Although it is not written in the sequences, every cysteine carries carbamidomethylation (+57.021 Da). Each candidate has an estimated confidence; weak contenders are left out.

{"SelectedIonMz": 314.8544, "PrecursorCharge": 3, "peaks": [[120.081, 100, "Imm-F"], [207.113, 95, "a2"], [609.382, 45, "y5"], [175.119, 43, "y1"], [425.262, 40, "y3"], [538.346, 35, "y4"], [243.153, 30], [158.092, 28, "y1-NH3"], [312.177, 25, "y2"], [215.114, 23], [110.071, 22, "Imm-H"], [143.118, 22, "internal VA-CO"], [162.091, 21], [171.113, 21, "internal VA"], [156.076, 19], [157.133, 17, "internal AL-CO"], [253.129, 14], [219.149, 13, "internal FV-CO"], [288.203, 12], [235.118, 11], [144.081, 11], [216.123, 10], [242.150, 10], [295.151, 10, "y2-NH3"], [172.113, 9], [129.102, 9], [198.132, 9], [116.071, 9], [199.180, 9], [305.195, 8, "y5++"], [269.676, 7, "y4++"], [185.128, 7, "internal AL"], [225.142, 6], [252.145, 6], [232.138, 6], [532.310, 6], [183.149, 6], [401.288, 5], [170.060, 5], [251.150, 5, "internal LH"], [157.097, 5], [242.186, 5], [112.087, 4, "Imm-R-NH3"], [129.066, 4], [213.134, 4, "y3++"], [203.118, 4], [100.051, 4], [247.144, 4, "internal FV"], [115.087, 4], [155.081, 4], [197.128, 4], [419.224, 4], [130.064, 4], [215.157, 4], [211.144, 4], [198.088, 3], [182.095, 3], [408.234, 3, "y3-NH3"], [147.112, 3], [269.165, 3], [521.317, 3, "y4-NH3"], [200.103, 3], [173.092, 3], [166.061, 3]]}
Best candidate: SFVALLHR
Confidence in the match: 99%
PTMs: none; Molecular formula: C44H71N13O10; Monoisotopic mass: 941.5447 Da; Matched intensity: 64%; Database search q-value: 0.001; Cleavage: one end was not made by the enzyme

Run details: The sample originates from Neurospora crassa. Protease for the digest: trypsin. Tandem mass spectra were obtained on Q Exactive.